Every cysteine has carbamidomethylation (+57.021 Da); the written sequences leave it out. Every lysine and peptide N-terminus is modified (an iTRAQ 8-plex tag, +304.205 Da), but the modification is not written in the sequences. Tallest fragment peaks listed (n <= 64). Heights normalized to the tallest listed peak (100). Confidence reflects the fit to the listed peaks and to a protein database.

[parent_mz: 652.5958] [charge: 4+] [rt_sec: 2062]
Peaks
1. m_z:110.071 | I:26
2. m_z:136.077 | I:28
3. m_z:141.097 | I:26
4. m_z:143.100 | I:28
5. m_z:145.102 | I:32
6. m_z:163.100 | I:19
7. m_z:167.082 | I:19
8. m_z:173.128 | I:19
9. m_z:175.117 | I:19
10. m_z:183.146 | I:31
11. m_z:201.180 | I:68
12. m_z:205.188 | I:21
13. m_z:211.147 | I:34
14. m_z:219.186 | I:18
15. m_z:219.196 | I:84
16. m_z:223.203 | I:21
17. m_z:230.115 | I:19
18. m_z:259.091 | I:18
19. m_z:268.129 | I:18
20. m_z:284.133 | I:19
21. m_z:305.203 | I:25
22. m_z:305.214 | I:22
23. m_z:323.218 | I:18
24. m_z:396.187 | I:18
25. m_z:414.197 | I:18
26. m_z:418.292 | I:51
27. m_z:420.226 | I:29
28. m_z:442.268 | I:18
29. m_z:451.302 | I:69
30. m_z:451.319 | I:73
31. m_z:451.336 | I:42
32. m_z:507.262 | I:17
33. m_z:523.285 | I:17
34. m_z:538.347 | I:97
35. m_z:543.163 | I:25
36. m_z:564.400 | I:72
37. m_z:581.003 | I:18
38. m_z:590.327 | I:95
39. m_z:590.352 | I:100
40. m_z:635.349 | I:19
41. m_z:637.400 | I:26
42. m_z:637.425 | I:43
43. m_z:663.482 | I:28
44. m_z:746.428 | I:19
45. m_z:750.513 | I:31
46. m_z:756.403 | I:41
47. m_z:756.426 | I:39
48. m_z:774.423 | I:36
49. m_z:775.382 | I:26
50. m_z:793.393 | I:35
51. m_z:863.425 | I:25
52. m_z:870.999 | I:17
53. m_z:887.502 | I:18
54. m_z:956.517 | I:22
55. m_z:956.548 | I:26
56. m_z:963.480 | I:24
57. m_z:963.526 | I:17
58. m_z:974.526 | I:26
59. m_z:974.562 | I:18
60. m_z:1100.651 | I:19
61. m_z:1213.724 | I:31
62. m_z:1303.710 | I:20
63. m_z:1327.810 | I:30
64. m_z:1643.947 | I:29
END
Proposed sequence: LGDPSLSLEDDNSPIIVSK
How sure: 0.99
Theoretical neutral mass: 2606.4264 Da
Error: -27.7 ppm
Explained intensity: 28%
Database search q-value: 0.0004
Order taken from the database: G2-D3, P4-S5, L8-I15
Ions assigned: y1 at 451.319, y2 at 538.347, y3 at 637.425, y4 at 750.513, b1 at 418.292, b3 at 590.352, b5 at 774.423, b6 at 887.502, b7 at 974.562, b5-H2O at 756.426, b7-H2O at 956.548, a5 at 746.428, tag ion at 305.214

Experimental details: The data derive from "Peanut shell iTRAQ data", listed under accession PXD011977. The sample was sourced from Arachis hypogaea. Experimental condition: run type: fraction series; material: shell; extract: high-pH reversed-phase peptide fraction; itraq channels: mixed treatment conditions. The digesting enzyme was trypsin. Spectrometer: TripleTOF 5600.